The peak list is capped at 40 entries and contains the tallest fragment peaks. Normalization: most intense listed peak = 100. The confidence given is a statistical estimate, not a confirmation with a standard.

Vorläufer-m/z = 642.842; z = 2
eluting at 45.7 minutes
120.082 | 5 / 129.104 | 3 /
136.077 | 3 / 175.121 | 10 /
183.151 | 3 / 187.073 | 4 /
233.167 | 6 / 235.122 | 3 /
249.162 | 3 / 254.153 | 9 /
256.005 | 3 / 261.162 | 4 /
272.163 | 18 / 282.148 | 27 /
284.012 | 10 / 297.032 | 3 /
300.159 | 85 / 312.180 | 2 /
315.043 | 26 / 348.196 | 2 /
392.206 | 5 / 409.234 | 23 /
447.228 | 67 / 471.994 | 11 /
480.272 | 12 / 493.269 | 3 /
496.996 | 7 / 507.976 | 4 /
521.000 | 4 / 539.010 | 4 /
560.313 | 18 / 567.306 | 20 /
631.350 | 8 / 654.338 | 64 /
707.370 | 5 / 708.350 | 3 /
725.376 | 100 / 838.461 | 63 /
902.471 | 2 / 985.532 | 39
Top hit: (ac)-GSLFLASSAPHR
Posterior probability: 99%
Mods: acetylation on the N-terminus | Molecular formula: C57H89N17O17 | Calculated monoisotopic mass: 1283.6622 Da | Share of listed intensity explained: 86%
Labelled peaks:
y1: 175.121
y2: 312.180
y3: 409.234
y4: 480.272
y5: 567.306
y6: 654.338
y7: 725.376
y8: 838.461
y9: 985.532
y9²⁺: 493.269
b2: 187.073
b3: 300.159
b4: 447.228
b5: 560.313
b6: 631.350
y3-NH3: 392.206
y7-H2O: 707.370
y7-NH3: 708.350
b3-H2O: 282.148
a3: 272.163
int LF-CO: 233.167
int PH: 235.122
int LF: 261.162
int SLF: 348.196
immonium F: 120.082

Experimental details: Organism of origin: Homo sapiens. Fragmented using HCD.